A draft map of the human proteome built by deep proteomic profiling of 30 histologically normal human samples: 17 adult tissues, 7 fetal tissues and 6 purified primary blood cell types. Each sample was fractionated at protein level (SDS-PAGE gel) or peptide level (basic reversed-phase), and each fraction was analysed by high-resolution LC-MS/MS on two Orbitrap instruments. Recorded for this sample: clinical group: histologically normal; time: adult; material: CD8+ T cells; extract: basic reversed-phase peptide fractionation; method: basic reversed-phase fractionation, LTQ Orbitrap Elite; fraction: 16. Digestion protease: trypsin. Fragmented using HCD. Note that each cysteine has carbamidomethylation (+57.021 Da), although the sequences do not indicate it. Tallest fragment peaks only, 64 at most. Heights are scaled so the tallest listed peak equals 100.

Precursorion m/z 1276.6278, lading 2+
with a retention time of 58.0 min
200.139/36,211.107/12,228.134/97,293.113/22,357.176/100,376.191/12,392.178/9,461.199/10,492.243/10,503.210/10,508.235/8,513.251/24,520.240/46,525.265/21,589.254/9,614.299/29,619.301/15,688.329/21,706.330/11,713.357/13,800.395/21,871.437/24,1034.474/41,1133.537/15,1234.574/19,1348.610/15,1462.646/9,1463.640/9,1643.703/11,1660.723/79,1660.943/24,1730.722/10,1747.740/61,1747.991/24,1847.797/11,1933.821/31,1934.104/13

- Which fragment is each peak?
  200.139 = a2, 211.107 = b2-NH3, 228.134 = b2, 293.113 = internal EY, 357.176 = b3, 376.191 = y3, 392.178 = internal EYV, 492.243 = a4, 503.210 = b4-NH3, 513.251 = y4, 520.240 = b4, 614.299 = y5, 619.301 = b5, 688.329 = b6-H2O, 706.330 = b6, 713.357 = y6, 800.395 = y7, 871.437 = y8

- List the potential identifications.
  * NLEYVSVSPTNNTVYASVTHSNR | 99%

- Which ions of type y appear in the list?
  y3, y4, y5, y6, y7 and y8.

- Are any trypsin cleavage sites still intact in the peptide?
  Zero.

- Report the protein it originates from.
  SLAM family member 6 (SLAMF6, Q96DU3), residues 271 to 293.

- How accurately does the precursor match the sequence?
  The theoretical value, m/z 1276.6224, yields a relative error of +4.2 ppm.